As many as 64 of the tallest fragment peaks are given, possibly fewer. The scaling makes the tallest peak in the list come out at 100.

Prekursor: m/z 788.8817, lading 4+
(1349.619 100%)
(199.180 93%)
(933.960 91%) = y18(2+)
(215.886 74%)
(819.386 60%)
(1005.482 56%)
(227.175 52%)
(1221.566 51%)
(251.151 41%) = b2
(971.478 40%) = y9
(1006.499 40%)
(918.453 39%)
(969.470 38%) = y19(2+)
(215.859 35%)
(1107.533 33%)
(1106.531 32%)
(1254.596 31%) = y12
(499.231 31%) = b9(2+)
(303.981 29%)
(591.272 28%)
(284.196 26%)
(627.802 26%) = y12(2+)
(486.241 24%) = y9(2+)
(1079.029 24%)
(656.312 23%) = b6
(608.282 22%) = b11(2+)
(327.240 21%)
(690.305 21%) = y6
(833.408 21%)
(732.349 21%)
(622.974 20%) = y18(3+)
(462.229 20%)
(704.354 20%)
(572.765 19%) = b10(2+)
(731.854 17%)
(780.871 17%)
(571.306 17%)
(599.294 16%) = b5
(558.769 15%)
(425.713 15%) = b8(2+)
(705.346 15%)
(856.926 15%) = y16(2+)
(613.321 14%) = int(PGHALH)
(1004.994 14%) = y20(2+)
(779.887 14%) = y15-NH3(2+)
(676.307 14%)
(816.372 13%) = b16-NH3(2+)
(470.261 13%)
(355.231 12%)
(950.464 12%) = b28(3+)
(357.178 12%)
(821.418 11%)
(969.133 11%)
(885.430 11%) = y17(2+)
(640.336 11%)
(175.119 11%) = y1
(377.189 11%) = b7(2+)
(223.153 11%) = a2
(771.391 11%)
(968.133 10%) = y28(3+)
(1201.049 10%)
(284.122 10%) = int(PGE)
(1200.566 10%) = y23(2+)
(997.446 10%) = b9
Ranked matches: {"LHGQYGPPM[Oxidation]FAAPGHALHPGEPALGEAEER": "99%"}
Mods: oxidation on M9 | Formula: C140H206N40O42S | Calculated mass: 3151.4934 Da | Intensity explained: 37% | Bonds covered: 16 of 29 | Protein match: Microtubule associated protein 1A (MAP1A, A0A3Q1M9Z4) | Location: 1185-1214
Likely also present: ILGADTSVDLEETGR, 2+, precursor 788.40. Ions: b2 227.175, b3 284.196, b4 355.231, y4 462.229, b5 470.261, b6 571.306, y5 591.272, y6 704.354, y7 819.386, y8 918.453, y9 1005.482, y10 1106.531, y11 1221.566, y13 1349.619

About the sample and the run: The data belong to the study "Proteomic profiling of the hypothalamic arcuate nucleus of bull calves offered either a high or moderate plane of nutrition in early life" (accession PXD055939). The sample originates from Bos taurus. The study asks how a high versus moderate plane of nutrition from 2 to 12 weeks of age affects the proteome of the hypothalamic arcuate nucleus in dairy bull calves, in the context of earlier reproductive development. Arcuate nucleus tissue was collected at 12 weeks of age from calves in both diet groups and analysed by label-free proteomics, alongside miRNA and mRNA sequencing. Experimental condition: material: hypothalamic arcuate nucleus. Digestion: trypsin. Measured on Q Exactive HF (HCD).